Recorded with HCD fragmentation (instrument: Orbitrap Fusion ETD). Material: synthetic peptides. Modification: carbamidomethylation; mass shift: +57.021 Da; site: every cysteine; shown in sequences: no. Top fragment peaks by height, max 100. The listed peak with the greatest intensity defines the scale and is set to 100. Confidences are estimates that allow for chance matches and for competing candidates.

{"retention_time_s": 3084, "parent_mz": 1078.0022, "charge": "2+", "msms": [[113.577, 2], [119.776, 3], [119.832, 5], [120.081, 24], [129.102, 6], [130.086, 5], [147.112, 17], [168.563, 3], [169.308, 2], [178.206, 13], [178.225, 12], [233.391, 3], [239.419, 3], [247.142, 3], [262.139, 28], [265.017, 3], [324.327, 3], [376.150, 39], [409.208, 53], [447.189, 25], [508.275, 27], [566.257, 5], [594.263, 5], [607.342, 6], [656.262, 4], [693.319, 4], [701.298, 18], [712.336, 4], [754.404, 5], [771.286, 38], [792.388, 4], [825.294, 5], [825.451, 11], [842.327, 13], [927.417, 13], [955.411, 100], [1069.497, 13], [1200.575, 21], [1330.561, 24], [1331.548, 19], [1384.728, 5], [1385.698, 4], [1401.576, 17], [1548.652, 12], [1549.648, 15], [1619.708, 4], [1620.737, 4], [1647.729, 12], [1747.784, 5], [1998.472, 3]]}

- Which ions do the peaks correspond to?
  147.112 [y1 +K], 262.139 [y2 +D], 409.208 [y3 +F], 508.275 [y4 +V], 607.342 [y5 +V], 754.404 [y6 +F], 825.451 [y7 +A], 1200.575 [y10 +PYD], 1384.728 [y12 +AL], 656.262 [b6], 771.286 [b7 +D], 842.327 [b8 +A], 955.411 [b9 +L], 1330.561 [b12 +PYD], 1401.576 [b13 +A], 701.298 [b13(2+)], 1548.652 [b14 +F], 1647.729 [b15 +V], 129.102 [y1-18], 130.086 [y1-17], 825.294 [b8-17], 927.417 [a9], 1069.497 [p-17(2+)], 247.142 [int FV], 376.150 [int PYD], 447.189 [int PYDA], 594.263 [int PYDAF], 693.319 [int PYDAFV], 120.081 [immonium F], 1331.548 [b12 13C], 1549.648 [b14 13C]

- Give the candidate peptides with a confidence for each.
  1) [Gln->pyro-Glu]-QSGRDEDALPYDAFVVFDK [0.99]

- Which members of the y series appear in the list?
  y1, y2, y3, y4, y5, y6, y7, y10 and y12.